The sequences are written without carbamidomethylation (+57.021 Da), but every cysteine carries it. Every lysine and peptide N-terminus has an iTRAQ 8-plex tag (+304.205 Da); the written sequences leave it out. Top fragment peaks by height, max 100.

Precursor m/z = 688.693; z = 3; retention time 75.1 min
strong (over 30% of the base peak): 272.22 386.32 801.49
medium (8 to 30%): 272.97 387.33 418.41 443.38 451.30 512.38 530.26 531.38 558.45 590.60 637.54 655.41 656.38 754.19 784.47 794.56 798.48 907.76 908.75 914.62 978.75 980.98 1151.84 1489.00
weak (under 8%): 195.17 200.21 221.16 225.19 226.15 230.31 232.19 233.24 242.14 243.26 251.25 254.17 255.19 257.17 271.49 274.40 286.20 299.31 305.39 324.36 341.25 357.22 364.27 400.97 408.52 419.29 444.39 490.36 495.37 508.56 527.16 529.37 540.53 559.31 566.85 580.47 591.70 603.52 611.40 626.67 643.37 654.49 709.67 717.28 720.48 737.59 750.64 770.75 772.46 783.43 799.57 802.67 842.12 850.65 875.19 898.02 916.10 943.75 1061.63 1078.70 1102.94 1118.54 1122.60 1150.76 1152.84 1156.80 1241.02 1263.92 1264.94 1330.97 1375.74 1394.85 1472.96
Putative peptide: IGDFGLATALENDGNPR
Confidence in the match: high, 99%
PTMs: only the fixed ones
Chemical formula: C82[13C]7H142N25[15N]O30
Matched intensity: 52%
Bond coverage: 12 of 16
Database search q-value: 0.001
From protein: Interferon-induced, double-stranded RNA-activated protein kinase (Eif2ak2, Q63184)
Observed mass: 2063.057 Da
Order not shown by the fragments: G2-D3, T8-A9, E11-N12, P16-R17
Assignments: 272.22 is y2 | 386.32 is y3 | 387.33 is y3+i | 418.41 is b1 | 419.29 is b1+i | 443.38 is y4 | 444.39 is y4+i | 531.38 is b8-18(2+) | 558.45 is y5 | 559.31 is y5+i | 590.60 is b3 | 654.49 is y6-18 | 655.41 is y6-17 | 737.59 is b4 | 754.19 is b12(2+) | 783.43 is y7-18 | 784.47 is y7-17 | 794.56 is b5 | 801.49 is y7 | 907.76 is b6 | 908.75 is b6+i | 914.62 is y8 | 978.75 is b7 | 1150.76 is b9 | 1263.92 is b10 | 1489.00 is b12-18

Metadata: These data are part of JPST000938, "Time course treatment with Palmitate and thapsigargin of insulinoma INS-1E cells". Taxon: Rattus rattus. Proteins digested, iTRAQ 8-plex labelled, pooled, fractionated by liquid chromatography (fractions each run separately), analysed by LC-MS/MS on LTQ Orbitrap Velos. Recorded for this sample: material: INS-1E insulinoma cells; strain: INS-1E. Proteins were proteolysed with trypsin. Instrument: LTQ Orbitrap Velos; fragmentation: CID. Fragment masses are of low resolution, good to about 0.5 m/z.